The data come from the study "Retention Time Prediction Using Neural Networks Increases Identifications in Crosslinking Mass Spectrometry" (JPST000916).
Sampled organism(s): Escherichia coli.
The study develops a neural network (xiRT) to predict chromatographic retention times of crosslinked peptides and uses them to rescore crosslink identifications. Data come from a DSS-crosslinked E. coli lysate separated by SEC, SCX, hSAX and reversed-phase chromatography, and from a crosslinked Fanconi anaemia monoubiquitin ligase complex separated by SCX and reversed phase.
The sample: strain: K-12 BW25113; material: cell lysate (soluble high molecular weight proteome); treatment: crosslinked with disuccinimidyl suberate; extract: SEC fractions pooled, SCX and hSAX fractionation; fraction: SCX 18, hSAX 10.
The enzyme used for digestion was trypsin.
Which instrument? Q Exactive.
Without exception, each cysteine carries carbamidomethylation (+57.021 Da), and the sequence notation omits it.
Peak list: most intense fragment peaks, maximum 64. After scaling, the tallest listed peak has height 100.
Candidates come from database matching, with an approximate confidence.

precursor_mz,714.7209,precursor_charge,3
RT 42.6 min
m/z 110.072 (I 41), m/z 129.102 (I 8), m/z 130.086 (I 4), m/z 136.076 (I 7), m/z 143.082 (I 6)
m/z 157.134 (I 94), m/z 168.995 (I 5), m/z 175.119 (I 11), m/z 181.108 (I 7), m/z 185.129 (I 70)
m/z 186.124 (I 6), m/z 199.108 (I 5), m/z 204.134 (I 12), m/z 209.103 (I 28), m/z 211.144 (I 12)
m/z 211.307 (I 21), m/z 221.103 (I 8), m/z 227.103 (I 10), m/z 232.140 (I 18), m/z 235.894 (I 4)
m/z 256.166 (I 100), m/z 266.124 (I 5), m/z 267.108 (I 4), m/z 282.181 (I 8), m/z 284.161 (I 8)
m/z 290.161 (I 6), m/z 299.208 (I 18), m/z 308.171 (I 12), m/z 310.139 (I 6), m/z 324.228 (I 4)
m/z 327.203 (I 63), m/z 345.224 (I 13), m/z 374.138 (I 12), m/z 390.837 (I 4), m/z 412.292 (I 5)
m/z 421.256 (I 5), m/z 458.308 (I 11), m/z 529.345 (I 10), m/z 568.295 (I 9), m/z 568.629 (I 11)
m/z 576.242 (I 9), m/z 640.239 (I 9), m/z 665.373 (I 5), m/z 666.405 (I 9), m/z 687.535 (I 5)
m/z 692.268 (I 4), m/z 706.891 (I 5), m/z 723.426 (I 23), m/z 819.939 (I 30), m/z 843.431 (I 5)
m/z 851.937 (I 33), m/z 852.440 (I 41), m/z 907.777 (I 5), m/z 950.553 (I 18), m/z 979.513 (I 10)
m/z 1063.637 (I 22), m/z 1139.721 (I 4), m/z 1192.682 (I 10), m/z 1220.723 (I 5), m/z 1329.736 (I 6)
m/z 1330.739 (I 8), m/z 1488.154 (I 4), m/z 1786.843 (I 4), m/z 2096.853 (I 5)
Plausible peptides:
  AIAAIPEM[Oxidation]HELNIGHAIIGR	very strong
Modifications: oxidation on M8 | Elemental formula: C94H156N28O27S | Intensity explained: 81% | Bond coverage: 15 of 19 | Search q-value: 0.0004 | Taxon: Escherichia coli | Neutral mass: 2141.141 Da | Order not fixed by the main ion series: A1-I2, P6-M8, N12-I13
Fragment annotation: 175.119 y1 | 232.140 y2 | 345.224 y3 | 458.308 y4 | 529.345 y5 | 666.405 y6 | 723.426 y7 | 950.553 y9 | 1063.637 y10 | 1192.682 y11 | 1329.736 y12 | 665.373 y12 2+ | 851.937 y15 2+ | 979.513 y18 2+ | 185.129 b2 | 256.166 b3 | 327.203 b4 | 819.939 y15-CH4SO 2+ | 843.431 y15-NH3 2+ | 157.134 a2 | 299.208 a4 | 143.082 int AA | 181.108 int HA-CO | 199.108 int PE-CO | 209.103 int HA | 211.144 int IP | 227.103 int PE | 266.124 int GHA | 267.108 int HE | 282.181 int AIP | 308.171 int IGH | 374.138 int PEM[Oxidation] | 640.239 int PEM[Oxidation]HE | 110.072 imm(H) | 852.440 y15 2+ 13C | 1330.739 y12 13C